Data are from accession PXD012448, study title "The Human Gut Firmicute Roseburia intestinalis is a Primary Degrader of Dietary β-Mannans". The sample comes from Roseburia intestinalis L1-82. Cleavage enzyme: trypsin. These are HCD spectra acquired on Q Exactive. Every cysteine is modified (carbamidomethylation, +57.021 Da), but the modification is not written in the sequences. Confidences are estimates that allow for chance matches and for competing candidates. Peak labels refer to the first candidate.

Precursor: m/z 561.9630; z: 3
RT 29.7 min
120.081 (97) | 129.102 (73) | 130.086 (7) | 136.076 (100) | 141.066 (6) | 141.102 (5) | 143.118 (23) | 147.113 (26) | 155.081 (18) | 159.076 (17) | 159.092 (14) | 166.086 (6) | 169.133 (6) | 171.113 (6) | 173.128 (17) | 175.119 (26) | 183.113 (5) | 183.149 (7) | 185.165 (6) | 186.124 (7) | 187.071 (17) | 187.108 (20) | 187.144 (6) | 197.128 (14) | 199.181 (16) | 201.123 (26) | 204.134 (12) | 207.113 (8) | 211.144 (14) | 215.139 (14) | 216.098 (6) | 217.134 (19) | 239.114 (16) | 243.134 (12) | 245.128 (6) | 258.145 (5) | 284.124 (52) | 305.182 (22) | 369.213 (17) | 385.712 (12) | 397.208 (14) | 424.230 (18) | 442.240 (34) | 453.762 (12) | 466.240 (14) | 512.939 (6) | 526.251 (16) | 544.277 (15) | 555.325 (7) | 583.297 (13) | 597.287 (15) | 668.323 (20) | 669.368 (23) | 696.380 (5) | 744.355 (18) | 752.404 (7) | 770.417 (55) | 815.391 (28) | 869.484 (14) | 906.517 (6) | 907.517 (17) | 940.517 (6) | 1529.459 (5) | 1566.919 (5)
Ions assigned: imm F 120.081; y1-H2O 129.102; y1-NH3 130.086; y1 147.113; y2-H2O 186.124; y2-NH3 187.108; y2 204.134; a2 217.134; b2 245.128; int. PGE 284.124; y3 305.182; y7++ 385.712; int. PGEI 397.208; y4-H2O 424.230; y4 442.240; int. TNIH 466.240; y15+++ 512.939; int. PGEIE 526.251; b5 544.277; y5 555.325; int. PGEIEA 597.287; y6 669.368; b7 744.355; y7-H2O 752.404; y7 770.417; b8 815.391; y8 869.484; y9 940.517
Peptide call: FPGEIEAAVTNIHTGK (confidence 99%)
Modified residues: none
Theoretical neutral mass: 1682.8628 Da
Intensity explained: 55%
Bond coverage: 12 of 15
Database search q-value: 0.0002
Source protein: Phospholipase, patatin family (RIL182_03864, C7G5Q7)
Position in protein: 107-122
Species: Roseburia intestinalis
Precursor neutral mass: 1682.867 Da
Residues whose order the peaks leave open: G3-I5, E6-A7